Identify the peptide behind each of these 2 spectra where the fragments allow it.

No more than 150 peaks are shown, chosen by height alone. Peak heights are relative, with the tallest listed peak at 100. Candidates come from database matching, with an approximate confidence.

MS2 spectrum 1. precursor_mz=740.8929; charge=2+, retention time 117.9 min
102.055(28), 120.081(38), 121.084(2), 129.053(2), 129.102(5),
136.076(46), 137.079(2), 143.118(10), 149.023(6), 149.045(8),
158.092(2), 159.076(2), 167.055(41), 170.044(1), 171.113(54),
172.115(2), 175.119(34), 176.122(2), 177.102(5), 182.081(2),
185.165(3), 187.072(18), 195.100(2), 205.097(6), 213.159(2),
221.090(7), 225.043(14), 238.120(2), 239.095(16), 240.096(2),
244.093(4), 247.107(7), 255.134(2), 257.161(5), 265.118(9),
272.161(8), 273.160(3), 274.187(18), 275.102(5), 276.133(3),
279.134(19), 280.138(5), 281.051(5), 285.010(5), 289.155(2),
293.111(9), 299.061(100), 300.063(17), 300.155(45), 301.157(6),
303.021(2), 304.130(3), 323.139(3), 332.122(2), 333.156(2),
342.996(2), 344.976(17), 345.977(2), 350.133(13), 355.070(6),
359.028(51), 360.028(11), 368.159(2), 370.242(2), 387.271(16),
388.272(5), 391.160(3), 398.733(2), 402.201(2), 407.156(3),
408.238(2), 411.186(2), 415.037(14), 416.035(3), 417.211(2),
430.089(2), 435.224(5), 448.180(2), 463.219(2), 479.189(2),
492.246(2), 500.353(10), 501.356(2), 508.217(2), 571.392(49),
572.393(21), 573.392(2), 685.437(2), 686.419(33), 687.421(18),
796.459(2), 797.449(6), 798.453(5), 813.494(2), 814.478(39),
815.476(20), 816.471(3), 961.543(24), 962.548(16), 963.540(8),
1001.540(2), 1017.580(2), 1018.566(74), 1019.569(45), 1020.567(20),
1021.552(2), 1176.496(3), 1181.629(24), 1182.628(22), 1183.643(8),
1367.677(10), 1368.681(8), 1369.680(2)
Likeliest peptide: no reliable match

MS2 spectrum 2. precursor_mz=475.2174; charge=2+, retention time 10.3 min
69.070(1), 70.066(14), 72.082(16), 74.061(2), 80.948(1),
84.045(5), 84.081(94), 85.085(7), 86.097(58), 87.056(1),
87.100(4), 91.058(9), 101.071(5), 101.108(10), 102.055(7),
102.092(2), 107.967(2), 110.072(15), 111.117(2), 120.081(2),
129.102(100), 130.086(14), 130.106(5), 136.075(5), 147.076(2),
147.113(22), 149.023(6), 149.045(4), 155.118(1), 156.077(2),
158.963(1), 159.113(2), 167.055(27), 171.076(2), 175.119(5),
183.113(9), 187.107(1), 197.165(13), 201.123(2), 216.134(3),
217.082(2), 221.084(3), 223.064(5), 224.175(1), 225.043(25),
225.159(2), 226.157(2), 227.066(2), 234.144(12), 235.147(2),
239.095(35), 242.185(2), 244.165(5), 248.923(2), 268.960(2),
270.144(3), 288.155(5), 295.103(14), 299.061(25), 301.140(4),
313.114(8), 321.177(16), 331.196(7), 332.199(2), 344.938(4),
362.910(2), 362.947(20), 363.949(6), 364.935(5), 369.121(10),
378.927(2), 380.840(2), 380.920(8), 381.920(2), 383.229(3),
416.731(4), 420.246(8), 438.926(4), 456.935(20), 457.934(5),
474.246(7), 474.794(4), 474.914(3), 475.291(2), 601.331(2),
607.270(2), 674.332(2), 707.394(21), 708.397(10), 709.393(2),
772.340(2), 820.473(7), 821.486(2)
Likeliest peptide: no confident match

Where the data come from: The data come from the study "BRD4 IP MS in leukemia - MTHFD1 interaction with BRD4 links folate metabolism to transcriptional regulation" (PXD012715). The sample is from Homo sapiens. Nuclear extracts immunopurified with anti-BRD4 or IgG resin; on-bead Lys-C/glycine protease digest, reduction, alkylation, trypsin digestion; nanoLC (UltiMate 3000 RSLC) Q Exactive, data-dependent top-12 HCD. Sample details: material: nuclear extract of leukemia cells; extract: BRD4 immunopurification, on-bead digest. Enzymatic digestion was performed using trypsin. Which instrument and fragmentation? Q Exactive and HCD.